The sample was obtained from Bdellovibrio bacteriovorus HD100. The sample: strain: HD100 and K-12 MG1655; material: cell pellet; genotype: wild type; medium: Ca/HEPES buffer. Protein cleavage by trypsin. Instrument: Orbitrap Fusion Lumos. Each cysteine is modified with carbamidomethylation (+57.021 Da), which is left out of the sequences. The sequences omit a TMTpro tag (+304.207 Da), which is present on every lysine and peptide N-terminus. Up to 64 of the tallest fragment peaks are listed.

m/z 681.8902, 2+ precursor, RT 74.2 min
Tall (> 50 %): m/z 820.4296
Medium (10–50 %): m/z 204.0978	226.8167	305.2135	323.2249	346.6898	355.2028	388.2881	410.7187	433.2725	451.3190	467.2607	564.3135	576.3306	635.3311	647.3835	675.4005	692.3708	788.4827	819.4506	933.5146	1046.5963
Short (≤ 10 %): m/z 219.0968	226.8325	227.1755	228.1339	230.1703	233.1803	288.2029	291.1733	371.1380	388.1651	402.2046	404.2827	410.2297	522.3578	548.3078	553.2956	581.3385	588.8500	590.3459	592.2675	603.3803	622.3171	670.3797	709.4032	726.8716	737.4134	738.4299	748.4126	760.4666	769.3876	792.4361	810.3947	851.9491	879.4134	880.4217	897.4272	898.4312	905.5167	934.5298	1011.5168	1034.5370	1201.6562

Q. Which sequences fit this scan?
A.
- QMQQILINA, 0.99

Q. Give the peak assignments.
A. 204.0978 [y2], 433.2725 [b1], 564.3135 [b2], 692.3708 [b3], 820.4296 [b4], 933.5146 [b5], 1046.5963 [b6], 792.4361 [a4], 905.5167 [a5], 388.1651 [MQQ internal], 305.2135 [tag ion]
Probable co-eluting peptide: VGDVILDVNKQPVDTAK, 4+, precursor 681.66. Ions: 451.3190 [y1], 522.3578 [y2], 576.3306 [b3], 675.4005 [b4], 738.4299 [y4], 788.4827 [b5]